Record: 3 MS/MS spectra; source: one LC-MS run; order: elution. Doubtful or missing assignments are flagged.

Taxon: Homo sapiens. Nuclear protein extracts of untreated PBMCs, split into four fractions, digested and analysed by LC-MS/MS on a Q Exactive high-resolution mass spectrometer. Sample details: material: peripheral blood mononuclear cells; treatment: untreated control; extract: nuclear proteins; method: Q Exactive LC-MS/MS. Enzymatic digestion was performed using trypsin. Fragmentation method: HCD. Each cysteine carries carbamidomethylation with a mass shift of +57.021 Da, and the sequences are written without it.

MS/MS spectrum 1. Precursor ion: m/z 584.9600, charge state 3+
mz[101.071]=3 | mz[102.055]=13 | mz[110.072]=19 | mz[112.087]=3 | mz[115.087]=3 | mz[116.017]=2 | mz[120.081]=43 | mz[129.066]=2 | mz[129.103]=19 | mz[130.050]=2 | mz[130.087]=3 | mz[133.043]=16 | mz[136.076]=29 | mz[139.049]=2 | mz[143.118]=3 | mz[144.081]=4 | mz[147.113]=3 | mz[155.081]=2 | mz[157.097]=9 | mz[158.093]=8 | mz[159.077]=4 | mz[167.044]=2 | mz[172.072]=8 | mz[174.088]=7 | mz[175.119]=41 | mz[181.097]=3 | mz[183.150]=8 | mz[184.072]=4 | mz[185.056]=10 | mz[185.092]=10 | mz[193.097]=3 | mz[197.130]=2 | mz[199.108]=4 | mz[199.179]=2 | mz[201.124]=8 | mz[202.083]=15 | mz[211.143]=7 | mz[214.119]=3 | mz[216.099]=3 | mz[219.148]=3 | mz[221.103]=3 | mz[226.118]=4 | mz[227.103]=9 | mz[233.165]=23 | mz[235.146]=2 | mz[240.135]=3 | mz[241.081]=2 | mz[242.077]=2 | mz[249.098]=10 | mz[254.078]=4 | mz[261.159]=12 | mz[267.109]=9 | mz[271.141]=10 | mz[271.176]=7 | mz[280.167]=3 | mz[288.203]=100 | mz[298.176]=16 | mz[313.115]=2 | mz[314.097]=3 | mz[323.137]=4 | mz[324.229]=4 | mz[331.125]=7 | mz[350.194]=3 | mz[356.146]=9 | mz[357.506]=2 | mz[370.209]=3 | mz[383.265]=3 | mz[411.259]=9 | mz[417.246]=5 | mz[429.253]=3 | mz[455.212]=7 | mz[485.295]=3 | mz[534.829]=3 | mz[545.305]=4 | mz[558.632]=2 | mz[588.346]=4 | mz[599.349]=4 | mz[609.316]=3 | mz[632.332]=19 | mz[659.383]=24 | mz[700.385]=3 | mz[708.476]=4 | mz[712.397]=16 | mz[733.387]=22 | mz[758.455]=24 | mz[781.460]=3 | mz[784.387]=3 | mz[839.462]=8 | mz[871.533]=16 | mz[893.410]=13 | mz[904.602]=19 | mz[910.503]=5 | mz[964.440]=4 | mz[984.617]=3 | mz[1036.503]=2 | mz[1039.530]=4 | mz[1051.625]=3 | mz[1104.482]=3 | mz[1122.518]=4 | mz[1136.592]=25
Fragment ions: {"y2": 288.203, "F immonium": 120.081, "y1": 175.119, "a2": 233.165, "y6": 733.387, "y5": 632.332, "C(cam) immonium": 133.043, "E immonium": 102.055, "y7": 893.410, "b2": 261.159, "y1-NH3": 158.093, "y2-NH3": 271.176, "b4": 417.246, "y8": 964.440, "y4": 545.305, "y10": 1122.518, "Q immonium": 101.071, "R-NH3 immonium": 112.087, "b11-NH3": 1104.482}
Sequence: IFVGN[+0.9840]VSAACTSQELR
Confidence: highly likely
Close rivals: IFVGNVSAACTSQELR via the M+1 peak, less likely
Either deamidation, or the instrument picked a heavier isotope.
Order taken from the database: I1-F2, V3-G4, N5-V6, S7-A8, Q13-E14

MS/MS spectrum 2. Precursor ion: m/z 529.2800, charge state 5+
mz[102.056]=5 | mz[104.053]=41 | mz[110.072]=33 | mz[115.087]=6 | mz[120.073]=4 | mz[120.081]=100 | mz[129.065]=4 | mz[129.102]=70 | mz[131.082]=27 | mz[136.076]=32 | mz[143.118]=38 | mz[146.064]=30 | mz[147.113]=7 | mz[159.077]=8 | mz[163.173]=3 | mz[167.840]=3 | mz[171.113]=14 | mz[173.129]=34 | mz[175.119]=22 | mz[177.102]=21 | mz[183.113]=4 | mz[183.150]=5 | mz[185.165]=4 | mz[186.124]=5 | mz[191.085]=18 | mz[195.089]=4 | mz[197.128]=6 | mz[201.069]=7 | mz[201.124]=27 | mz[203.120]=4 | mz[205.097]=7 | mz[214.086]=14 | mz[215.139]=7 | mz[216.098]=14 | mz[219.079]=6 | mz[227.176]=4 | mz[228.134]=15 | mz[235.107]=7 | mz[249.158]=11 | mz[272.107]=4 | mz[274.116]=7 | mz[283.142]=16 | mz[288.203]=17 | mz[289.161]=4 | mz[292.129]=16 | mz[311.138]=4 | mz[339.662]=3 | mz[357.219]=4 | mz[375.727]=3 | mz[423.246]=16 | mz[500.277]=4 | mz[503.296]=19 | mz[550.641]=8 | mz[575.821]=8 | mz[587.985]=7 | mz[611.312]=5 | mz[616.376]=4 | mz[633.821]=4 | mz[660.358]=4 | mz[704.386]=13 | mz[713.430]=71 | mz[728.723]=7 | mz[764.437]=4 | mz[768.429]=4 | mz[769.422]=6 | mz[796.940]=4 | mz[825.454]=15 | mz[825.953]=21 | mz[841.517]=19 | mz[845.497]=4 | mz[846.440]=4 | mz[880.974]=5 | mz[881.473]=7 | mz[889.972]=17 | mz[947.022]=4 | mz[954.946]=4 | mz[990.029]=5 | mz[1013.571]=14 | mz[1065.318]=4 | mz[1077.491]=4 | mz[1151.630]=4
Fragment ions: {"F immonium": 120.081, "y6": 713.430, "M immonium": 104.053, "int GL-CO": 143.118, "int SL-CO": 173.129, "H immonium": 110.072, "int SL": 201.124, "int SA-CO": 131.082, "y1": 175.119, "y16++ iso1": 825.953, "int GF-CO": 177.102, "y7": 841.517, "y4": 503.296, "a2": 191.085, "y17++": 889.972, "int GFS": 292.129, "int IN": 228.134, "y16++": 825.454, "int SAG": 216.098, "y9": 1013.571, "int GL": 171.113, "y13++": 704.386, "y16+++": 550.641, "int SA": 159.077, "y10++": 575.821, "int GF": 205.097, "int FS": 235.107, "b2-H2O": 201.069, "int LT": 215.139, "int GFS-H2O": 274.116, "y17-NH3++": 881.473, "int LT-H2O": 197.128, "b2": 219.079, "y19++": 990.029, "y17-H2O++": 880.974, "E immonium": 102.056, "int GK": 186.124, "y5": 616.376, "y14++": 768.429, "int HG": 195.089, "y15++": 796.940, "y2": 289.161, "y19+++": 660.358, "y6++": 357.219, "int SL-H2O": 183.113, "b3-H2O": 272.107, "int AG": 129.065}
Sequence: MSAGLGFSLEGGKGSLHGDKPLTINR
Confidence: almost certain
Close rivals: none
Order taken from the database: M1-S2, A3-F7, S8-L9, G14-L16, G18-D19, T23-I24

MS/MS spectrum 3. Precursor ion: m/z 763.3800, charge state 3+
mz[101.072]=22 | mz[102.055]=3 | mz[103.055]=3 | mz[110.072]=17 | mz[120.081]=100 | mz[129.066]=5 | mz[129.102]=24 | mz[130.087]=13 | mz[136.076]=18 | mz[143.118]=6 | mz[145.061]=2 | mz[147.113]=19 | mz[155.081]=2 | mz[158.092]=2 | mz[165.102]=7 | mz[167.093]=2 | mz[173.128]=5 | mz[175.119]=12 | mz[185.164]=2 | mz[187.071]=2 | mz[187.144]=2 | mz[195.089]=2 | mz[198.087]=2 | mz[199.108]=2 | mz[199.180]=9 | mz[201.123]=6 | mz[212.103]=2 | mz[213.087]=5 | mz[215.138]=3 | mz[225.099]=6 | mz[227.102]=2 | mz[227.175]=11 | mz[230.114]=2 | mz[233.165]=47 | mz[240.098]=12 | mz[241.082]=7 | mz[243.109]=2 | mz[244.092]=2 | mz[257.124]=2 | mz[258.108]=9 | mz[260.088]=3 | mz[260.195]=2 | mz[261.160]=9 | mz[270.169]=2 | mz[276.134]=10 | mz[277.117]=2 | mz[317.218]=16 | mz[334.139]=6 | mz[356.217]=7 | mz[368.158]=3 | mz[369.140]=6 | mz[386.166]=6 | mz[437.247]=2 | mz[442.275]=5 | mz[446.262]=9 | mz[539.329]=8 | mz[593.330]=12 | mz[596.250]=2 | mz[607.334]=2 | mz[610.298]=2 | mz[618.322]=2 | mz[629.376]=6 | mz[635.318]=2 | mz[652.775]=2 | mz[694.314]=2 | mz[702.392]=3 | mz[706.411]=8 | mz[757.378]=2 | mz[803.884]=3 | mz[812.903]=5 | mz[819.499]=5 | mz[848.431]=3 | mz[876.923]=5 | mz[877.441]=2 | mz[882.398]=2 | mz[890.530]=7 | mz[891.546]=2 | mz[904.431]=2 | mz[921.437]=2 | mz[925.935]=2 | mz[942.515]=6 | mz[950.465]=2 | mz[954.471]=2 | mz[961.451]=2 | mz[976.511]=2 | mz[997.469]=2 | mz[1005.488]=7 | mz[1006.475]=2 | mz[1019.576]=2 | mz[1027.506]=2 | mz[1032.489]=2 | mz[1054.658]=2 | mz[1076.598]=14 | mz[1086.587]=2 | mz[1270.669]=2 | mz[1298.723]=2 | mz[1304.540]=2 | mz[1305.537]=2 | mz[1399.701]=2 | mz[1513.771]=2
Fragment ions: {"F immonium": 120.081, "a2": 233.165, "y1-H2O": 129.102, "Q immonium": 101.072, "y1": 147.113, "H immonium": 110.072, "y3": 317.218, "y10": 1076.598, "y1-NH3": 130.087, "int QE-H2O": 240.098, "y5": 593.330, "int LL": 227.175, "int FQ": 276.134, "b2": 261.160, "int QE": 258.108, "int LL-CO": 199.180, "y4": 446.262, "y6": 706.411, "y8": 890.530, "y18-H2O++": 1005.488, "int FEG": 334.139, "y16-H2O++": 876.923, "y15-NH3++": 812.903, "y7": 819.499, "E immonium": 102.055, "y12": 1270.669, "y11++": 607.334, "int GH-CO": 167.093, "y17++": 950.465, "y9": 1019.576, "int FE": 277.117, "int QN": 243.109, "y14++": 757.378, "int NE": 244.092, "int EG": 187.071, "int QE-CO": 230.114, "y2": 260.195, "int GH": 195.089, "y14": 1513.771}
Sequence: LFQEQ[+0.9840]QNEGHGEALLFEGIK
Confidence: about even
Close rivals: LFQEQQ[+0.9840]NEGHGEALLFEGIK, less likely; LFQEQQNEGHGEALLFEGIK via the M+1 peak, less likely; LFQ[+0.9840]EQQNEGHGEALLFEGIK, less likely